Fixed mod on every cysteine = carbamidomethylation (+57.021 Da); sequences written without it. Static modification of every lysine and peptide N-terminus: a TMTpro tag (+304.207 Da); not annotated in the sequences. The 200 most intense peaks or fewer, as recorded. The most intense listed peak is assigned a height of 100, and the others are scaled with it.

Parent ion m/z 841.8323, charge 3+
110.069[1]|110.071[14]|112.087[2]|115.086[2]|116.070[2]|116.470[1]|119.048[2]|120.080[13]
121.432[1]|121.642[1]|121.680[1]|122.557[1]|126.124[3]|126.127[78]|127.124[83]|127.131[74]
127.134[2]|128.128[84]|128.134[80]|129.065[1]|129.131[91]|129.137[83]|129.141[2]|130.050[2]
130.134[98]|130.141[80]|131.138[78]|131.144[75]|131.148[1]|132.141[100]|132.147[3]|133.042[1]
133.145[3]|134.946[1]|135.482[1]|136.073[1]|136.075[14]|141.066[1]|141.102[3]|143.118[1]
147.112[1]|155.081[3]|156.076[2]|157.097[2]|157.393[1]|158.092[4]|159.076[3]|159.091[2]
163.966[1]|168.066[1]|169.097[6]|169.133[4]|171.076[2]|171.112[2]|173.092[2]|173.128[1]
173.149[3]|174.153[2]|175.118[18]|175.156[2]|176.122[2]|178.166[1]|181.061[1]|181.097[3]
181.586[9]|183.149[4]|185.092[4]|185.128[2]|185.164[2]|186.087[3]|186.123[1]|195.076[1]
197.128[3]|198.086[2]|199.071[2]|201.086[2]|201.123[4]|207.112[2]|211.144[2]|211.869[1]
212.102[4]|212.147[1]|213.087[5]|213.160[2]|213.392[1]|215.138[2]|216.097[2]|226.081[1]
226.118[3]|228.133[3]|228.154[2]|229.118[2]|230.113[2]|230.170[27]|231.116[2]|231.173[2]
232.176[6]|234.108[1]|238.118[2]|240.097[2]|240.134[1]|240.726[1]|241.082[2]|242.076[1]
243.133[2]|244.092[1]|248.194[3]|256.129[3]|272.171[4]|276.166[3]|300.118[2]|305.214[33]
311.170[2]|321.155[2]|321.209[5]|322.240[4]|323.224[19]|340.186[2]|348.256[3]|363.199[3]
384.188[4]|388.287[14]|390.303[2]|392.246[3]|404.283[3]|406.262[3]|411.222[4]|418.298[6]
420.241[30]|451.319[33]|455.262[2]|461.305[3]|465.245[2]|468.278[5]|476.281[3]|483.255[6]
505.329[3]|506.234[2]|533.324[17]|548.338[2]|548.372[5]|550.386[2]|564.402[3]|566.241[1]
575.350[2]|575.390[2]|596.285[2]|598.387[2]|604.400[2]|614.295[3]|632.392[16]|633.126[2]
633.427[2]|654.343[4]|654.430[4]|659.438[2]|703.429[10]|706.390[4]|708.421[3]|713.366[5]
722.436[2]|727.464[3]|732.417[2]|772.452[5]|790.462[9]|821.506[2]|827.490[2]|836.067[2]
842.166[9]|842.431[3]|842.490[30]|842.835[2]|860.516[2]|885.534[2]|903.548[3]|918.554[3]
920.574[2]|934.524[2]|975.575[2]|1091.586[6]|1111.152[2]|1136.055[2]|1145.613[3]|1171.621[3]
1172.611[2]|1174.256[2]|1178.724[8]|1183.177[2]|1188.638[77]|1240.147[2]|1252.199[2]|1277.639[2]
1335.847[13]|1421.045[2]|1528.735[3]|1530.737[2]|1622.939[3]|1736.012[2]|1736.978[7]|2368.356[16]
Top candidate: DLVASLKPGTQVMVLSTR (confidence 0.99)
Chemical formula: C99[13C]14H197N25[15N]4O32S
Monoisotopic mass: 2522.4751 Da
Error: -0.0 ppm
Matched intensity: 72%
Source protein: Sec1 family domain-containing protein 2 (Scfd2, Q8BTY8)
Observed mass: 2522.475 Da
Order not fixed by the main ion series: G9-V12
Ions assigned: 175.118 -> y1, 276.166 -> y2, 363.199 -> y3, 476.281 -> y4, 575.350 -> y5, 706.390 -> y6, 1091.586 -> y10, 1188.638 -> y11, 420.241 -> b1, 533.324 -> b2, 632.392 -> b3, 703.429 -> b4, 790.462 -> b5, 903.548 -> b6, 1335.847 -> b7, 158.092 -> y1-NH3, 1171.621 -> y11-NH3, 772.452 -> b5-H2O, 885.534 -> b6-H2O, 392.246 -> a1, 505.329 -> a2, 604.400 -> a3, 238.118 -> PGT-H2O internal, 256.129 -> PGT internal, 384.188 -> PGTQ internal, 483.255 -> PGTQV internal, 614.295 -> PGTQVM internal, 633.427 -> SLK internal, 112.087 -> R-NH3 immonium, 305.214 -> tag ion, 126.124 -> tag reporter, 126.127 -> tag reporter, 127.124 -> tag reporter, 127.131 -> tag reporter, 127.134 -> tag reporter, 128.128 -> tag reporter, 128.134 -> tag reporter, 129.131 -> tag reporter, 129.137 -> tag reporter, 129.141 -> tag reporter, 130.134 -> tag reporter, 130.141 -> tag reporter, 131.138 -> tag reporter, 131.144 -> tag reporter, 131.148 -> tag reporter, 132.141 -> tag reporter, 132.147 -> tag reporter, 133.145 -> tag reporter, 176.122 -> y1+i

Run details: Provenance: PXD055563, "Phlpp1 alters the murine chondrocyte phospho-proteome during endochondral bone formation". Origin (species): Mus musculus. Sample details: material: chondrocytes; extract: total protein (unenriched); fraction: 09. Protease: trypsin. Acquired on Orbitrap Fusion Lumos.